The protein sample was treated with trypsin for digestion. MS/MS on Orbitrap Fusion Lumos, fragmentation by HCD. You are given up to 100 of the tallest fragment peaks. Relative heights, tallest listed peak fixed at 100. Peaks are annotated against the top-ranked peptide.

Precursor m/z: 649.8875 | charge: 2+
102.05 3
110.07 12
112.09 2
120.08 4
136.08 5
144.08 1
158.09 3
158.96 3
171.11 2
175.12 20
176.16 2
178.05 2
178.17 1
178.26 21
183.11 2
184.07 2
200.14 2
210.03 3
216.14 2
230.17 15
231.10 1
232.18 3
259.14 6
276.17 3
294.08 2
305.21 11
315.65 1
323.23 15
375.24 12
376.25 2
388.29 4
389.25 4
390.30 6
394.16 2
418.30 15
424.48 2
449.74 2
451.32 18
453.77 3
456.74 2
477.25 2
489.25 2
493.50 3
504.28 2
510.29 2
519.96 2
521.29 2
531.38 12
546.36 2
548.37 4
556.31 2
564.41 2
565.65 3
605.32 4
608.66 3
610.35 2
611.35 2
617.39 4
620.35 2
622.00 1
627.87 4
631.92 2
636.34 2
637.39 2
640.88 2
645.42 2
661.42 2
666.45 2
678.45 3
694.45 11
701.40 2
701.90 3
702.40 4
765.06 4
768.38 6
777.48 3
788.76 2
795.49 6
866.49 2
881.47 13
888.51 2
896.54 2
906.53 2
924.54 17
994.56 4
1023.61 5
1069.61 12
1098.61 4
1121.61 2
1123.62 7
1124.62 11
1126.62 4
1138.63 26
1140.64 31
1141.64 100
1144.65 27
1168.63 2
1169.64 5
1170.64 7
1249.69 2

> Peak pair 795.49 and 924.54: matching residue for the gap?
For a gap of 129.05, the match is glutamate (E), with residue mass 129.04.

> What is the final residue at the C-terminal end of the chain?
Residue: arginine (R).

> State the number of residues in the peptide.
8 amino acid residues.

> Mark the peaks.
175.12 (y1 +R) | 276.17 (y2 +T) | 375.24 (y3 +V) | 504.28 (y4 +E) | 605.32 (y5 +T) | 768.38 (y6 +Y) | 881.47 (y7 +L) | 418.30 (b1 +[TMTpro]-L) | 531.38 (b2 +L) | 694.45 (b3 +Y) | 795.49 (b4 +T) | 924.54 (b5 +E) | 1023.61 (b6 +V) | 158.09 (y1-NH3) | 259.14 (y2-NH3) | 777.48 (b4-H2O) | 906.53 (b5-H2O) | 390.30 (a1) | 666.45 (a3) | 896.54 (a5) | 640.88 (p-H2O^2+) | 394.16 (internal YTE) | 102.05 (E immonium) | 112.09 (R-NH3 immonium) | 136.08 (Y immonium) | 305.21 (cleaved tag)

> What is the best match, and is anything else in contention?
#1 [TMTpro]-LLYTEVTR (0.99)

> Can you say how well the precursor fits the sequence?
Calculated m/z 649.8856 implies an error of +2.9 ppm.